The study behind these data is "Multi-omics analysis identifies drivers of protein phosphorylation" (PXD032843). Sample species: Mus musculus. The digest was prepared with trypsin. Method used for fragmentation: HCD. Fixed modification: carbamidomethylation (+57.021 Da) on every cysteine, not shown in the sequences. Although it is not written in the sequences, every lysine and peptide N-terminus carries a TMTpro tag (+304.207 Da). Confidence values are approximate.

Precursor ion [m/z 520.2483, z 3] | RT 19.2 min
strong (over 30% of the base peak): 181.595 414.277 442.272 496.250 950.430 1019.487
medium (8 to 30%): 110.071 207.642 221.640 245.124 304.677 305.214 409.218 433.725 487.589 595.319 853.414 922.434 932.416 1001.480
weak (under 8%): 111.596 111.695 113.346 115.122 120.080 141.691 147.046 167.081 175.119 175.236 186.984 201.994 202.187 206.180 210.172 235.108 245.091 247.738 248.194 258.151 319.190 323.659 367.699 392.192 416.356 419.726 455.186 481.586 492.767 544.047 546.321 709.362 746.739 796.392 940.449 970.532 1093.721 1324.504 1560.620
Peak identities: 175.119 [y1 +R]; 409.218 [y3 +FS]; 496.250 [y4 +S]; 595.319 [y5 +V]; 709.362 [y6 +N]; 796.392 [y7 +S]; 853.414 [y8 +G]; 442.272 [b1 +H]; 221.640 [b1 2+]; 245.124 [y2-NH3]; 392.192 [y3-NH3]; 922.434 [y9-H3PO4]; 1019.487 [y10-H3PO4]; 304.677 [b3-H3PO4 2+]; 433.725 [b6-H3PO4 2+]; 414.277 [a1]; 487.589 [precursor-H3PO4 3+]; 235.108 [SF internal]; 110.071 [H immonium]; 120.080 [F immonium]; 305.214 [intact tag]
Sequence: HPS[Phospho]GSNVSFSR
Reliability: 99%
Modifications: phosphorylation on S3
Elemental formula: C57[13C]7H101N18[15N]2O23P
Share of listed intensity explained: 54%
Bonds covered: 8 of 10
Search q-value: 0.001
Protein: Transmembrane protein 94 (Tmem94, Q7TSH8)
Residues: 515-525
Measured neutral mass: 1557.723 Da
Order taken from the database: P2-S3, F9-S10